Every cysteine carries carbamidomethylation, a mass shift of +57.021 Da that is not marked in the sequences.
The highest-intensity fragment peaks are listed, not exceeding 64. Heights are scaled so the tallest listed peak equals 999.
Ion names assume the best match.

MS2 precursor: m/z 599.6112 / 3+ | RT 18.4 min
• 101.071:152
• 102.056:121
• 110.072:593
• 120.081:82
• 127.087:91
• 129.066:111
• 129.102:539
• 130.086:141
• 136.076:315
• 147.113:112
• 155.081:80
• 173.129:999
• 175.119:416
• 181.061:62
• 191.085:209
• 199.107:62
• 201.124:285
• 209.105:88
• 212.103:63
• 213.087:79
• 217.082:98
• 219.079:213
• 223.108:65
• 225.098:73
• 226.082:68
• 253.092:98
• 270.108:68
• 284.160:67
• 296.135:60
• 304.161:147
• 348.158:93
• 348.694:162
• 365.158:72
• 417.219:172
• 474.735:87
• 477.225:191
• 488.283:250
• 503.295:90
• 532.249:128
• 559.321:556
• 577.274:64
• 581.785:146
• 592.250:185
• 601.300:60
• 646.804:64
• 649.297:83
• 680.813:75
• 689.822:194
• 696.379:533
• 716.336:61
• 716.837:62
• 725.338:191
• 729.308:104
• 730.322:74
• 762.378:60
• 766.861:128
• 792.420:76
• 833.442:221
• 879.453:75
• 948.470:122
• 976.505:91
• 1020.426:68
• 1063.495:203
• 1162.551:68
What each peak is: y1 +R = 175.119, y2 +E = 304.161, y4 +AI = 488.283, y5 +A = 559.321, y6 +H = 696.379, y6++ = 348.694, y7 +H = 833.442, y7++ = 417.219, y8 +D = 948.470, y8++ = 474.735, y9 +D = 1063.495, y9++ = 532.249, y10 +V = 1162.551, y10++ = 581.785, y12++ +SE = 689.822, y13++ +A = 725.338, b2 +SL = 201.124, b3 +M[Oxidation] = 348.158, y12-H2O++ = 680.813, y13-NH3++ = 716.837, b3-CH4SO = 284.160, b7-H2O = 716.336, a2 = 173.129, int. M[Oxidation]A-CO = 191.085, int. HA = 209.105, int. SE = 217.082, int. M[Oxidation]A = 219.079, int. DH-CO = 225.098, int. DH = 253.092, imm. E = 102.056, imm. H = 110.072
Best hit: SLM[Oxidation]ASEVDDHHAAIER (confidence 0.99)
Modified residues: oxidation on M3
Chemical formula: C73H117N23O28S
Error: -2.3 ppm
Source protein: Ninein (NIN, Q8N4C6)
Position in protein: 398-413
Neutral mass: 1795.812 Da
Order not fixed by the main ion series: S1-L2, S5-E6, A13-I14

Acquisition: Biological source: Homo sapiens. Sample details: material: purified centrosomes; extract: centrosome fraction; method: nanoLC-MS/MS, Q Exactive. The protease here was trypsin. Frag. method: HCD.